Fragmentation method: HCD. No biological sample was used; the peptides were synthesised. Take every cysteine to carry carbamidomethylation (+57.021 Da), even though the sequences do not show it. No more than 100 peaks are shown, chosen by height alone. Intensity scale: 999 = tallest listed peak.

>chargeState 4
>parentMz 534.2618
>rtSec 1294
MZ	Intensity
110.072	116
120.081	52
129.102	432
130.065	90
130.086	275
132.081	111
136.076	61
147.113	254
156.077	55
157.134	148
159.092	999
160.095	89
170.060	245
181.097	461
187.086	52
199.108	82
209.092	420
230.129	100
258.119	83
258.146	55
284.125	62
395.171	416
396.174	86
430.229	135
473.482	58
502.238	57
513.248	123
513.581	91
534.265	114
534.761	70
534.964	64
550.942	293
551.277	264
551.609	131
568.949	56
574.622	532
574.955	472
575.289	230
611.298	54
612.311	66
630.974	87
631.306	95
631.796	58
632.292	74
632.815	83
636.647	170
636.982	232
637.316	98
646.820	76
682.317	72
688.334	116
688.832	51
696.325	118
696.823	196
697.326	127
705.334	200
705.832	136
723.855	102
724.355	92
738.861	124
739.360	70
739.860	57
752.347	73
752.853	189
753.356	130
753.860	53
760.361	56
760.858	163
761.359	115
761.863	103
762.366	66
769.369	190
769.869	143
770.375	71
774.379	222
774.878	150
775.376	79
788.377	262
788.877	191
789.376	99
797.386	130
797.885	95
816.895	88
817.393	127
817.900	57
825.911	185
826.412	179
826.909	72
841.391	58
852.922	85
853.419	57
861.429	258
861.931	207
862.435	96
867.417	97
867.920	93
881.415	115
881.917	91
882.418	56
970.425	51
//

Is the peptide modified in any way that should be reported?
No, nothing to report.

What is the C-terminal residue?
Lysine [K].

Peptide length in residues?
The peptide has 18 residues.

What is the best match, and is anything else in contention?
EPWALQGERPRHSCPGEK (prob. 0.99)

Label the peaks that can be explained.
H immonium: 110.072
y1-H2O: 129.102
y1-NH3: 130.086
y1: 147.113
W immonium: 159.092
W immonium isotope: 160.095
a2: 199.108
b2-H2O: 209.092
y2-H2O: 258.146
internal-PGE: 284.125
b3-H2O: 395.171
b3-H2O isotope: 396.174
y4: 430.229
y13 3+: 513.248
y13 3+ isotope: 513.581
precursor 4+: 534.265
y14 3+: 550.942
y14 3+ isotope: 551.277
y14 3+ 2nd isotope: 551.609
y15 3+: 574.622
y15 3+ isotope: 574.955
y15 3+ 2nd isotope: 575.289
y10 2+: 612.311
y16 3+: 636.647
y16 3+ isotope: 636.982
y16 3+ 2nd isotope: 637.316
y12-NH3 2+: 696.823
y12-NH3 2+ isotope: 697.326
y12 2+: 705.334
y12 2+ isotope: 705.832
y13-H2O 2+: 760.361
y13-NH3 2+: 760.858
y13-NH3 2+ isotope: 761.359
y13-NH3 2+ 2nd isotope: 761.863
y13-NH3 2+ 3rd isotope: 762.366
y13 2+: 769.369
y13 2+ isotope: 769.869
y13 2+ 2nd isotope: 770.375
y14-NH3 2+: 817.393
y14-NH3 2+ isotope: 817.900
y14 2+: 825.911
y14 2+ isotope: 826.412
y14 2+ 2nd isotope: 826.909
y15 2+: 861.429
y15 2+ isotope: 861.931
y15 2+ 2nd isotope: 862.435